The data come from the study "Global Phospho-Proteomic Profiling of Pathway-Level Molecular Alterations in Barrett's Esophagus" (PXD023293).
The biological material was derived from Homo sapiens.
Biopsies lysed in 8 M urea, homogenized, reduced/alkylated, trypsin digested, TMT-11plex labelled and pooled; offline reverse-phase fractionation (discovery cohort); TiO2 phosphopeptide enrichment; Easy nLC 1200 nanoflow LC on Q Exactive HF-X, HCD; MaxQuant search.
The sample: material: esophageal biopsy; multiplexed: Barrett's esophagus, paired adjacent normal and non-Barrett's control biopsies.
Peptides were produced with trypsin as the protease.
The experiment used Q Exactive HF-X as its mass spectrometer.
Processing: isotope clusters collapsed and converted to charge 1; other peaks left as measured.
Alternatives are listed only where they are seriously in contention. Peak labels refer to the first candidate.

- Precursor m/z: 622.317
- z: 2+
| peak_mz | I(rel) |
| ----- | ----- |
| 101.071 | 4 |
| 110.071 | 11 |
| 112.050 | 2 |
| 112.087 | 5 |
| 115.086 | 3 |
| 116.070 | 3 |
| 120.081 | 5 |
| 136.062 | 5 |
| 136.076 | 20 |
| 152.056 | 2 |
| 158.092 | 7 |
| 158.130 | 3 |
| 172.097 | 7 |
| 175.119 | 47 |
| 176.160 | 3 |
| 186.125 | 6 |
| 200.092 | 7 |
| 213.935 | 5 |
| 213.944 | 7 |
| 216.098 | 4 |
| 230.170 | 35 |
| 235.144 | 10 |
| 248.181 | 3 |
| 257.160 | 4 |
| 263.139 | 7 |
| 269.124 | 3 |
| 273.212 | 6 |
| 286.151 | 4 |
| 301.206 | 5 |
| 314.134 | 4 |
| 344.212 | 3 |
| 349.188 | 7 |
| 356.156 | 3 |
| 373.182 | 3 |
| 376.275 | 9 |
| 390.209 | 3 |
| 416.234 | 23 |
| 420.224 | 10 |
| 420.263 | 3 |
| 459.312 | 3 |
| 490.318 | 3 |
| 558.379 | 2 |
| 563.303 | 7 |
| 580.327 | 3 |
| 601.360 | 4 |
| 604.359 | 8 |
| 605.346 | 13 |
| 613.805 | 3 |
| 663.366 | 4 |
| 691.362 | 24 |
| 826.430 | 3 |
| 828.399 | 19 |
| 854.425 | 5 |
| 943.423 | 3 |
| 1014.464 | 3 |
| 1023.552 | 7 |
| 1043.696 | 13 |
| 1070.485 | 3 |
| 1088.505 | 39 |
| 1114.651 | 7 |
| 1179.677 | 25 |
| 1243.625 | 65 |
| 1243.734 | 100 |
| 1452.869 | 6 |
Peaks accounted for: parent at 1243.625, y1 at 175.119, tag ion at 230.170, b4 at 691.362, b2 at 416.234, imm(Y) at 136.076, y6 at 828.399, y1-NH3 at 158.092, b3 at 563.303, a1 at 273.212, b5 at 854.425, b1 at 301.206, imm(R-NH3) at 112.087, imm(F) at 120.081, y2-NH3 at 286.151, imm(Q) at 101.071, a4 at 663.366, y3-NH3 at 373.182, y7 at 943.423, parent-NH3 2+ at 613.805, a5 at 826.430, y3 at 390.209
Peptide call: [TMT6plex]-ADFQYSQR
Assignment confidence: high, 99%
Elemental formula: C52[13C]4H83N14[15N]O17 | Theoretical neutral mass: 1242.6196 Da | Share of listed intensity explained: 44% | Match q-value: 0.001 | Taxon: Homo sapiens | Observed mass: 1242.619 Da